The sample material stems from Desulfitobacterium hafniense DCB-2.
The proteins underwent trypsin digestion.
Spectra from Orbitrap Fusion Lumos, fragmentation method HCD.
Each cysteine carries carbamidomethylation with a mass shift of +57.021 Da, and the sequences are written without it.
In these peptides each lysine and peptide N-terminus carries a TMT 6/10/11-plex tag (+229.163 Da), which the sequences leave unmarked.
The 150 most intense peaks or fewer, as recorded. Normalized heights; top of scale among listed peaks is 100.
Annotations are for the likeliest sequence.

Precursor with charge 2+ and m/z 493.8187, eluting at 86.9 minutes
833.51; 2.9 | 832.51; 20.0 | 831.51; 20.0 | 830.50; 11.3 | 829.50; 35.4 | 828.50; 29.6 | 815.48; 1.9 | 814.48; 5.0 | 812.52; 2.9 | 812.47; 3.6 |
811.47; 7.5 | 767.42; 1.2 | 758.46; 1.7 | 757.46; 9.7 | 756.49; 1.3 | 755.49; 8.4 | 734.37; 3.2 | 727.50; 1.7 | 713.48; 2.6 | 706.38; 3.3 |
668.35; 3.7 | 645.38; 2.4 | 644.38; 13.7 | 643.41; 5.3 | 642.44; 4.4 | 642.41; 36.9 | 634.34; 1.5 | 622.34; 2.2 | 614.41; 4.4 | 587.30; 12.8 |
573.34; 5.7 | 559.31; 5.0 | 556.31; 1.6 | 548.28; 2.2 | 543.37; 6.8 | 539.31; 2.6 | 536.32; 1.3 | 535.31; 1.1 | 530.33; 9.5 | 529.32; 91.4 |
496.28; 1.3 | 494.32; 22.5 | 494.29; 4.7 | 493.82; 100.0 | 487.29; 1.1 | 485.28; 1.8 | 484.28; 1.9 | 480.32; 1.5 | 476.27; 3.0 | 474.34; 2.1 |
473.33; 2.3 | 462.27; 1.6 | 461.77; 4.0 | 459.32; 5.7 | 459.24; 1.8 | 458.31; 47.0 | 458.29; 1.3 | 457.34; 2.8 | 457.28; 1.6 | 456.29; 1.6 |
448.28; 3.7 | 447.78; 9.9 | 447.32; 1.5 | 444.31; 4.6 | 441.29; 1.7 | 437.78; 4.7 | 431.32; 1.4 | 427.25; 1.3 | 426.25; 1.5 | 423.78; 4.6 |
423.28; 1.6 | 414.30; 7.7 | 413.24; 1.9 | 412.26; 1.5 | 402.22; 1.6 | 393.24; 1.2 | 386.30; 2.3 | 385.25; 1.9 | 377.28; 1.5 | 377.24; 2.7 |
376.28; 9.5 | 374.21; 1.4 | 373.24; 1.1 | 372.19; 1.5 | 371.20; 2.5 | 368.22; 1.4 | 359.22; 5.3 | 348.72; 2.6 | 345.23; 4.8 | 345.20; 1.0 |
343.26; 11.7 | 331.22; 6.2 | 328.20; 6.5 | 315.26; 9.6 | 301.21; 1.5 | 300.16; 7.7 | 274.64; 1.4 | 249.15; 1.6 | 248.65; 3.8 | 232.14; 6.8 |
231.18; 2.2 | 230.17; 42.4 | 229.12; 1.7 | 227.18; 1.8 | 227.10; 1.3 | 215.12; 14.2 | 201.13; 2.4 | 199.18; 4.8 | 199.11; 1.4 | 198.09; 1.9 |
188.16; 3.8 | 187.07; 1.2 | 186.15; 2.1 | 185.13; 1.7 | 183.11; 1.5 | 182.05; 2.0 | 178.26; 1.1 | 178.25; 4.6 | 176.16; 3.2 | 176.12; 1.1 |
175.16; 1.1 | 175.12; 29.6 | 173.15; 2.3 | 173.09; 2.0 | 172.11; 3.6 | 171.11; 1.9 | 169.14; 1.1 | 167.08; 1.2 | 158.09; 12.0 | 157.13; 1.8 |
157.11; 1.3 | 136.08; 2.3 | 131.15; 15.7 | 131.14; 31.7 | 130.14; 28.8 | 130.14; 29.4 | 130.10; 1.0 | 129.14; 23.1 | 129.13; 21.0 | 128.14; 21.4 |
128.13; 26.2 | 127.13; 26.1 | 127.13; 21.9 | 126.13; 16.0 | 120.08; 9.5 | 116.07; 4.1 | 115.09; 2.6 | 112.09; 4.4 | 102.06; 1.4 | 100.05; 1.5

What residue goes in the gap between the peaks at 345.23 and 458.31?
gap=113.08; residue=leucine or isoleucine (L/I); residue mass=113.08

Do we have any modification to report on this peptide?
No modification to report.

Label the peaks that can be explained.
493.82 precursor^2+ | 529.32 b3 | 458.31 y4 | 230.17 tag ion | 642.41 b4 | 131.14 reporter | 175.12 y1 | 130.14 reporter | 130.14 reporter | 128.13 reporter | 127.13 reporter | 129.14 reporter | 494.32 precursor^2+ M+1 | 127.13 reporter | 128.14 reporter | 129.13 reporter | 126.13 reporter | 131.15 reporter | 215.12 y2-NH3 | 644.38 y6 | 158.09 y1-NH3 | 343.26 b1 | 315.26 a1 | 530.33 b3 M+1 | 755.49 b5 | 414.30 b2 | 300.16 int ADI | 232.14 y2 | 328.20 y3-NH3 | 573.34 y5 | 459.32 y4 M+1 | 643.41 b4 M+1 | 199.18 int II-CO | 345.23 y3 | 112.09 imm R-NH3 | 614.41 a4 | 812.52 b6 | 201.13 int DI-CO | 645.38 y6 M+1 | 386.30 a2 | 231.18 tag ion M+1 | 413.24 int ADII | 171.11 int IG | 227.18 int II | 727.50 a5 | 229.12 int DI | 441.29 y4-NH3 | 556.31 y5-NH3 | 756.49 b5 M+1 | 157.11 y1-H2O | 187.07 int AD | 176.12 y1 M+1

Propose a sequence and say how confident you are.
#1 LADIIGR (0.99)